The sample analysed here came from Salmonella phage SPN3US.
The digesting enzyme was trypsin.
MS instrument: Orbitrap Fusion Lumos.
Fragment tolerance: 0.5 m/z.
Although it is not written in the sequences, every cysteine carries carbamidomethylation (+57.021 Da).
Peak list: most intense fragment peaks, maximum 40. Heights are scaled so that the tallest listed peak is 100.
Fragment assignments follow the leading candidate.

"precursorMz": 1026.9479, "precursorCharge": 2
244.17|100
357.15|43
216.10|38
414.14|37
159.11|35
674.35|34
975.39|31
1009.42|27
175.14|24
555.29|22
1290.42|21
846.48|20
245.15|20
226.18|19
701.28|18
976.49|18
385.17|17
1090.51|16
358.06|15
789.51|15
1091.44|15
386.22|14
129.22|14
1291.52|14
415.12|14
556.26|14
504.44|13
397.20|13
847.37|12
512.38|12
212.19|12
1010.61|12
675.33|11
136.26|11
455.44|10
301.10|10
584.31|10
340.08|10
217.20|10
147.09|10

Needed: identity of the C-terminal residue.
That is arginine (R).

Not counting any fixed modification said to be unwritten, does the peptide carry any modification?
Nope.

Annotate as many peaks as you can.
| m/z | ion |
|---|---|
| 244.17 | b2 |
| 357.15 | b3 |
| 216.10 | a2 |
| 414.14 | b4 |
| 159.11 | immonium W |
| 674.35 | y5 |
| 975.39 | y8 |
| 175.14 | y1 |
| 1290.42 | y11 |
| 846.48 | y7 |
| 226.18 | b2-H2O |
| 976.49 | y8 M+1 |
| 1090.51 | y9 |
| 358.06 | b3 M+1 |
| 789.51 | y6 |
| 1291.52 | y11 M+1 |
| 415.12 | b4 M+1 |
| 397.20 | b4-NH3 |
| 847.37 | y7 M+1 |
| 675.33 | y5 M+1 |
| 136.26 | immonium Y |
| 340.08 | b3-NH3 |

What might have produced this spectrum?
NELGWYSLDEGDNQQER (confidence 99%)

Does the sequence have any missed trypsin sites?
Zero missed sites.

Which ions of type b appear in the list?
b2, b3 and b4.